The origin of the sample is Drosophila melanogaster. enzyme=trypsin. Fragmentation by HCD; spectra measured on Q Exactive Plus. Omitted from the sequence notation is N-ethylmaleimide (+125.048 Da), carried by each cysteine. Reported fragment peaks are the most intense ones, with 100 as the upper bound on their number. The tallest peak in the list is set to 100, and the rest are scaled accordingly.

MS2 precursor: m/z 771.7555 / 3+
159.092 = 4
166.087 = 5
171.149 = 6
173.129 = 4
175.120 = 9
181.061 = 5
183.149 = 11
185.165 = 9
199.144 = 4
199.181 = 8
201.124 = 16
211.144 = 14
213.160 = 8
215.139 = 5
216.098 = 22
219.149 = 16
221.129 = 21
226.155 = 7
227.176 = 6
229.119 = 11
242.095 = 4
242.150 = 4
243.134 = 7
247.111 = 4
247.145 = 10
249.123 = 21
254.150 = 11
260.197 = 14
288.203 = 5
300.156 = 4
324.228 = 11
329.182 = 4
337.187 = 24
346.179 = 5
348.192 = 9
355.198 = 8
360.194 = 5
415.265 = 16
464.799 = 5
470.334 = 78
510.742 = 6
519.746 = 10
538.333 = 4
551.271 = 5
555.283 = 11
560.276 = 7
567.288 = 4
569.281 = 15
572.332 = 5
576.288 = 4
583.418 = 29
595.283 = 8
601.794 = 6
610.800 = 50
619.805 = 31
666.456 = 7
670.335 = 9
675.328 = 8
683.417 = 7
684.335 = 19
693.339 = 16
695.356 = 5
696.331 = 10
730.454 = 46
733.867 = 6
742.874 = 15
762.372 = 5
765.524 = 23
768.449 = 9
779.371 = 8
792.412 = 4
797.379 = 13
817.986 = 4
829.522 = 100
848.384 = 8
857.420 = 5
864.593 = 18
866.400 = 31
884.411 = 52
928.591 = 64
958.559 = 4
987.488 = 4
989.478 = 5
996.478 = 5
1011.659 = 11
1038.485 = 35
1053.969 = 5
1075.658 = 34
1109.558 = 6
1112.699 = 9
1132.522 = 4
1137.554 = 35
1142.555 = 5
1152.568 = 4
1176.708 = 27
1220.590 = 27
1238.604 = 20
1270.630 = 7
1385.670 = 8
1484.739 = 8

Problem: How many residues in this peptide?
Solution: Its length is 21 residues.

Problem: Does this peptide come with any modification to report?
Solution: Yes, this peptide has oxidation on M16.

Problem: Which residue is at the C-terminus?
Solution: It is lysine (K).

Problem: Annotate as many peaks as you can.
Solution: y2 +LK 260.197, y4 +PL 470.334, y5 +L 583.418, y6 +M[Oxidation] 730.454, y7 +V 829.522, y7++ 415.265, y8 +V 928.591, y8++ 464.799, y9 +F 1075.658, y9++ 538.333, y10 +T 1176.708, b2 +SQ 216.098, b3 +I 329.182, b5 +EH 595.283, b6 +T 696.331, b7 +T 797.379, b8 +S 884.411, b10 +PG 1038.485, b10++ 519.746, b11 +V 1137.554, b11++ 569.281, b12 +T 1238.604, b12++ 619.805, b13 +F 1385.670, b13++ 693.339, b14 +V 1484.739, b14++ 742.874, b15++ +V 792.412, y6-CH4SO 666.456, y7-CH4SO 765.524, y8-CH4SO 864.593, y9-CH4SO 1011.659, b7-H2O 779.371, b8-H2O 866.400, b10-H2O++ 510.742, b11-H2O++ 560.276, b12-H2O 1220.590, b12-H2O++ 610.800, b13-H2O++ 684.335, b14-H2O++ 733.867, b16-NH3++ 857.420, a5 567.288, a11 1109.558, VV-CO internal 171.149, VT-CO internal 173.129, LP-CO internal 183.149, VV internal 199.144, LL-CO internal 199.181, VT internal 201.124, LP internal 211.144, IE-CO internal 215.139, FV-CO internal 219.149, TF-CO internal 221.129, LL internal 227.176, QI internal 242.150, IE internal 243.134, VM[Oxidation] internal 247.111, FV internal 247.145, TF internal 249.123, PGV internal 254.150, LPL internal 324.228, VVM[Oxidation] internal 346.179, VTF internal 348.192, PGVT internal 355.198, VM[Oxidation]L internal 360.194

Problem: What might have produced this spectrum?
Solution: SQIEHTTSPGVTFVVM[Oxidation]LPLLK - firm, 99%

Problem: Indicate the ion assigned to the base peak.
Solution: Ion y7 is the peak at m/z 829.522: the last 7 residues (VMLPLLK), charge 1+.

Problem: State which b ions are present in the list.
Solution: b2, b3, b5, b6, b7, b8, b10, b11, b12, b13, b14 and b15.